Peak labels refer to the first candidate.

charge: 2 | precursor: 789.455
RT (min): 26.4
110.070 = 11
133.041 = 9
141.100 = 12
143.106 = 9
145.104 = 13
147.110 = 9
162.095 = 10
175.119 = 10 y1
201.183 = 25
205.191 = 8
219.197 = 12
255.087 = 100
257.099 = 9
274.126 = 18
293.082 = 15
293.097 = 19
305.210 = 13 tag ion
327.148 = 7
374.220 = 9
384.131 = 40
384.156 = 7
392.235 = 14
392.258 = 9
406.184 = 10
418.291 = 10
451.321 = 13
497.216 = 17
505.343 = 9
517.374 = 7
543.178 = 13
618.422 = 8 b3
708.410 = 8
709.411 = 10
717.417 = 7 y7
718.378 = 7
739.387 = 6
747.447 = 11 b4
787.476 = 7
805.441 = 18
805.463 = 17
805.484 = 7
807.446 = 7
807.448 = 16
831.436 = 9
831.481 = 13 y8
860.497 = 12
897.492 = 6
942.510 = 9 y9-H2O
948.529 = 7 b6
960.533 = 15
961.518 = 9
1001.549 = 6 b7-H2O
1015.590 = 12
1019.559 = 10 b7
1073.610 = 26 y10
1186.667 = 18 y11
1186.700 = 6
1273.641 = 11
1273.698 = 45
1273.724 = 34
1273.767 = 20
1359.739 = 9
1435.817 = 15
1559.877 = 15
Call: [iTRAQ8plex]-SLIENSAITLGR
Confidence: probable, 90%
Other possibilities: nothing close
Modifications: an iTRAQ 8-plex tag on the N-terminus; Formula: C61[13C]7H120N19[15N]O22; Monoisotopic mass: 1576.9091 Da; Backbone bonds with an ion: 8 of 11; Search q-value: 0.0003; Stretches of unproven order: I8-G11

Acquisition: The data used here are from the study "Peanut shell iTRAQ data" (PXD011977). This sample is of Arachis hypogaea origin. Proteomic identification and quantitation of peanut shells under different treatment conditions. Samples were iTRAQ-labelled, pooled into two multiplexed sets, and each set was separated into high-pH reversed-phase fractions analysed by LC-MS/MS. Sample details: run type: fraction series; material: shell; extract: high-pH reversed-phase peptide fraction; itraq channels: mixed treatment conditions. For digestion, trypsin was used. Measurements were performed with TripleTOF 5600 as the instrument.